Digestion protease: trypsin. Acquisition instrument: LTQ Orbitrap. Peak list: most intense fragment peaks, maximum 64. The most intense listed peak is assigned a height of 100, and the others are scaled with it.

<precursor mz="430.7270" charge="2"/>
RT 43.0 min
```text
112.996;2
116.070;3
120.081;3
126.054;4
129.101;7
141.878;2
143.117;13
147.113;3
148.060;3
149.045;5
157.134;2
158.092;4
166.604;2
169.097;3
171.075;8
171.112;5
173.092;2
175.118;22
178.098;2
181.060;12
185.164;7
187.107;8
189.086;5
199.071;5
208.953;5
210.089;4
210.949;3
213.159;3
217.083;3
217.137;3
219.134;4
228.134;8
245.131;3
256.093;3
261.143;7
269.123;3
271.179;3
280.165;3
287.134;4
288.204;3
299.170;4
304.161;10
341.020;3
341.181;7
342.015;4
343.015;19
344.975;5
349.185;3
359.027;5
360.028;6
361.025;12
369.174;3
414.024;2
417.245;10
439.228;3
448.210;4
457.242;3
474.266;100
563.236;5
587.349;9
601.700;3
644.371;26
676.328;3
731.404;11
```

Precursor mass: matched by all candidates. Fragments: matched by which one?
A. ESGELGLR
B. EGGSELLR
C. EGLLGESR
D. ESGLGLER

The answer is ESGLGLER, option D. Series b and y, matched ions: 6 for A, 3 for B, 3 for C and 8 for D.

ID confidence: near certain
Annotated peaks: int. GL-CO at 143.12; y1-NH3 at 158.09; int. GL at 171.11; y1 at 175.12; a2 at 189.09; b2-H2O at 199.07; b2 at 217.08; int. GLG at 228.13; b3-H2O at 256.09; y2-NH3 at 287.13; y2 at 304.16; b4-H2O at 369.17; y3 at 417.25; y4-NH3 at 457.24; y4 at 474.27; y5 at 587.35; y6 at 644.37; y7 at 731.40